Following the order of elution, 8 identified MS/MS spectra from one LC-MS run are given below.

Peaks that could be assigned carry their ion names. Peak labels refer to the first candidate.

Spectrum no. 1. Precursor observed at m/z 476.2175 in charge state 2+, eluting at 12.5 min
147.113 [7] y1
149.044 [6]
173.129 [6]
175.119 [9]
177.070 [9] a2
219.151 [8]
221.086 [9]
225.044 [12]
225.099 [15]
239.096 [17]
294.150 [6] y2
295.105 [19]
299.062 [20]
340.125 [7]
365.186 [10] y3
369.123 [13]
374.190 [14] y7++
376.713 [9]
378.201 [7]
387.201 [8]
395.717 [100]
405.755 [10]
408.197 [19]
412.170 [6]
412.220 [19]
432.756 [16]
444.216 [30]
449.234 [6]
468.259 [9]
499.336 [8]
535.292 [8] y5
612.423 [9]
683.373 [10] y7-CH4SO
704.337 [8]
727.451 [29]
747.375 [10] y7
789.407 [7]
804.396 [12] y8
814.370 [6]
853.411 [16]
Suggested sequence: M[+15.9949]GPDAVAM[+15.9949]K, 90%
Likely co-fragmented peptide: SHDLPVKR, charge 2, m/z 476.27; its peaks: y1 175.12, b2 225.10, b3 340.13, y4 499.34, y5 612.42, y6 727.45

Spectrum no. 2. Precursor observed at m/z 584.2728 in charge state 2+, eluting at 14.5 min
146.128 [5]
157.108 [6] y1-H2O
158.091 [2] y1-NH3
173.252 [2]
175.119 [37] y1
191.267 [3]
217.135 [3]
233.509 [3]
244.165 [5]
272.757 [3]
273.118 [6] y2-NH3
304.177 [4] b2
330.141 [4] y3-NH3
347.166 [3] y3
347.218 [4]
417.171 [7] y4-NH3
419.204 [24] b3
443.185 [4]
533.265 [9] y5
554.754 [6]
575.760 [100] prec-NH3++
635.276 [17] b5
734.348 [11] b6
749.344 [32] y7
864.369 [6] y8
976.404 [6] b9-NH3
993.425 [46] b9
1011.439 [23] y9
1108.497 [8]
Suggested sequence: RFDSEVSGDR, 99%

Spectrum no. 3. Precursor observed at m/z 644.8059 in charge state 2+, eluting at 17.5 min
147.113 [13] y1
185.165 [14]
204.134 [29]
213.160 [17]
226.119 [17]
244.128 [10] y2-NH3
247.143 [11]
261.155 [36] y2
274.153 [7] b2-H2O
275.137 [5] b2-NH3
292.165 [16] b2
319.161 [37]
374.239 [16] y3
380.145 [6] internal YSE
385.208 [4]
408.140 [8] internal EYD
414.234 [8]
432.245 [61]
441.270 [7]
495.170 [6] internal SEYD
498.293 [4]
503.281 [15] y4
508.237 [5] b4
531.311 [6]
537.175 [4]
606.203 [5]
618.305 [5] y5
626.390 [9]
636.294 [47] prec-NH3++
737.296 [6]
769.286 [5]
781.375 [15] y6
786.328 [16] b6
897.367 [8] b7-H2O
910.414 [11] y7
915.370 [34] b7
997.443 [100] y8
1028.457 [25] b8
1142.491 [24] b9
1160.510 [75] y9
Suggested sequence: KYSEYDEINK, 99%

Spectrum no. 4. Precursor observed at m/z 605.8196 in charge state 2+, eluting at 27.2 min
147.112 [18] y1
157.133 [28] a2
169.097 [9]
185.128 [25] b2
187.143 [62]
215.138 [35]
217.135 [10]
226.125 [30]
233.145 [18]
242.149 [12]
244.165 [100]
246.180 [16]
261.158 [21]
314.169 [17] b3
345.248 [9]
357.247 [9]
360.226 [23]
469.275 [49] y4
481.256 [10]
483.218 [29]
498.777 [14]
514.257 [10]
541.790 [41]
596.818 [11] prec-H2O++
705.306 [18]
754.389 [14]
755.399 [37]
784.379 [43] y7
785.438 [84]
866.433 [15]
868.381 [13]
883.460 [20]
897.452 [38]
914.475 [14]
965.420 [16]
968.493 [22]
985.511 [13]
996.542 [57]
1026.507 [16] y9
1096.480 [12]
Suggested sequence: ALELGEEPPQK, 98%

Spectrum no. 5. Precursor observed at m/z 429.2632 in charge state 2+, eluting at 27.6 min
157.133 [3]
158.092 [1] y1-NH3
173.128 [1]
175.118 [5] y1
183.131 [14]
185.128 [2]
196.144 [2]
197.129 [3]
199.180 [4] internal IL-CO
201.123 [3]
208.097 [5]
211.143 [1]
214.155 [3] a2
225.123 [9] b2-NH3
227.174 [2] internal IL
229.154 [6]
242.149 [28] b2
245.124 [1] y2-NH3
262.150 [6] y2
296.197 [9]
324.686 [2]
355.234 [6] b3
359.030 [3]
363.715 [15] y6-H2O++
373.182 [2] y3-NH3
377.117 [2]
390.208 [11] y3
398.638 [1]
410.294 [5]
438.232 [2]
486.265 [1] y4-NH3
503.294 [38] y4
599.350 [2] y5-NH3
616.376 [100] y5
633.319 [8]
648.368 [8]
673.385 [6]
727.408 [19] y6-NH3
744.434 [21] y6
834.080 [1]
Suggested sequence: LQILQSR, 98%

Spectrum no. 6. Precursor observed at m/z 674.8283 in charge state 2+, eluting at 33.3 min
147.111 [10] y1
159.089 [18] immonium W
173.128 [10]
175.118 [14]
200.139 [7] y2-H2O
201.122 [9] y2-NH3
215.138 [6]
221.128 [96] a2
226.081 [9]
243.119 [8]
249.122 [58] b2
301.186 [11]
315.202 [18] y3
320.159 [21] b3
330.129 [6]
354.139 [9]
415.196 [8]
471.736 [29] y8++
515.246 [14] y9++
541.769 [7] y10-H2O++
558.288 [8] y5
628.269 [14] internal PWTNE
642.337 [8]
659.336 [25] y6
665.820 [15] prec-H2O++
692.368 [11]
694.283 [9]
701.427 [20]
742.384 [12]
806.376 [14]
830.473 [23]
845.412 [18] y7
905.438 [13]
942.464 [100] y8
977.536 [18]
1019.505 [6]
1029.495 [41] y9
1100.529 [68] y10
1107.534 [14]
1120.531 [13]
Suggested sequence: TFASPWTNEPAK, 99%

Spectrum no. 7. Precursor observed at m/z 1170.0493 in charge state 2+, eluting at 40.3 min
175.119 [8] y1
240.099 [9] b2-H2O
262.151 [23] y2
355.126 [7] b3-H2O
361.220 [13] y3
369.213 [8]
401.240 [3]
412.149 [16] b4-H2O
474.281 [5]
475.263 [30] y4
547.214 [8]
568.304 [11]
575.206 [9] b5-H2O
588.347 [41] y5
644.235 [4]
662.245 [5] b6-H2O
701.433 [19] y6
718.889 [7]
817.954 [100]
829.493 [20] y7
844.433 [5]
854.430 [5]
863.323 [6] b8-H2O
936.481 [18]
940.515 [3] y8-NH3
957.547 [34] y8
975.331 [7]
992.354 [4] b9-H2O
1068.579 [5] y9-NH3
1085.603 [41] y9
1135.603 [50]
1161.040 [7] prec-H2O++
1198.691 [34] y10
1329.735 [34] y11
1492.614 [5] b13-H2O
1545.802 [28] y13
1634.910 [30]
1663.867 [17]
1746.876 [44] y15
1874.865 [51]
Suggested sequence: EQDGYSNSEMLQQQILNVSR, 99%

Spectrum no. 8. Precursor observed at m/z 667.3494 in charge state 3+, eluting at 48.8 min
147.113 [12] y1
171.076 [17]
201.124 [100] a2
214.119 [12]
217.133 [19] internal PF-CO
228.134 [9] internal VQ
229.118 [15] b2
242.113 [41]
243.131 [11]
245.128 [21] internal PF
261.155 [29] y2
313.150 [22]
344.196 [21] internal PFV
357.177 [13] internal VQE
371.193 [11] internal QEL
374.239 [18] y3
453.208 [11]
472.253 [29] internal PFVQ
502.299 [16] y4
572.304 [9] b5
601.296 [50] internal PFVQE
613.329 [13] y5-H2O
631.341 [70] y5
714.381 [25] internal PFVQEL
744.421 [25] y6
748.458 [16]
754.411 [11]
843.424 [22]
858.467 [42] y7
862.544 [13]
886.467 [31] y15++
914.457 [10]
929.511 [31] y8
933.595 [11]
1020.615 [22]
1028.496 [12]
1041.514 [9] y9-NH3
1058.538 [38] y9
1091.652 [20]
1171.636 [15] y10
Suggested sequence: DLPFVQELEANIEQLNK, 99%

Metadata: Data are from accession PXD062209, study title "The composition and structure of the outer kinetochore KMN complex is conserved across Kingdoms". The sample is from Arabidopsis thaliana. Sample details: material: cell suspension culture; extract: GSrhino affinity purification, on-bead digest. Protease: trypsin. The instrument in this experiment was Q Exactive.